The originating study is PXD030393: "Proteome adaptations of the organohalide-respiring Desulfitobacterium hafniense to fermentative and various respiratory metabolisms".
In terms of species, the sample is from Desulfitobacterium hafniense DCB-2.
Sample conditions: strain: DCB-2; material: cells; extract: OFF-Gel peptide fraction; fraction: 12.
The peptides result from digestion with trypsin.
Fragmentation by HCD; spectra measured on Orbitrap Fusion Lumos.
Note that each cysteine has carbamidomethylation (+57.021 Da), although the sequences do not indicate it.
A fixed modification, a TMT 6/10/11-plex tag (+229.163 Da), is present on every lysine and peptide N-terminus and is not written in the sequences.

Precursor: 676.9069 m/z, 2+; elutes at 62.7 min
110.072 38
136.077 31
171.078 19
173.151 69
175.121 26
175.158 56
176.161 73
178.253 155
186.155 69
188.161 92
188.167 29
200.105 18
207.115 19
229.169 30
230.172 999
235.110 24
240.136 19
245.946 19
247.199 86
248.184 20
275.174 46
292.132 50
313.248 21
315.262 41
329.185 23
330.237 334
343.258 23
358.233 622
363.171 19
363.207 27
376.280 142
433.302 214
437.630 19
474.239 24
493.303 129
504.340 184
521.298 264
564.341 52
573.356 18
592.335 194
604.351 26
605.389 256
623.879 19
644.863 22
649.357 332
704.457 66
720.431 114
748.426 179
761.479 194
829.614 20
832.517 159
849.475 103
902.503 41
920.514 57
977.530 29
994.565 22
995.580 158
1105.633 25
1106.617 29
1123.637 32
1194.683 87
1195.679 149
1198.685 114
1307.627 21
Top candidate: QYAGVTAGK
How sure: very strong
Mods: only the fixed ones
Elemental formula: C55[13C]8H103N13[15N]2O17
Precursor mass error: +9.4 ppm
From protein: Radical SAM domain protein (Dhaf_4178, B8FTU4)
Protein's organism: Desulfitobacterium hafniense
Observed mass: 1351.799 Da
Termini: one end was not made by the enzyme
Order not shown by the fragments: none
Fragment assignments: immonium Y 136.077 | int. YA-CO 207.115 | intact tag 230.172 | int. YA 235.110 | int. YAG 292.132 | int. AGVT 329.185 | a(1) 330.237 | b(1) 358.233 | y(1) 376.280 | y(2) 433.302 | a(2) 493.303 | y(3) 504.340 | b(2) 521.298 | a(3) 564.341 | b(3) 592.335 | y(4) 605.389 | b(4) 649.357 | y(5) 704.457 | a(5) 720.431 | b(5) 748.426 | y(6) 761.479 | y(7) 832.517 | b(6) 849.475 | b(7)-H2O 902.503 | b(7) 920.514 | b(8) 977.530 | y(8) 995.580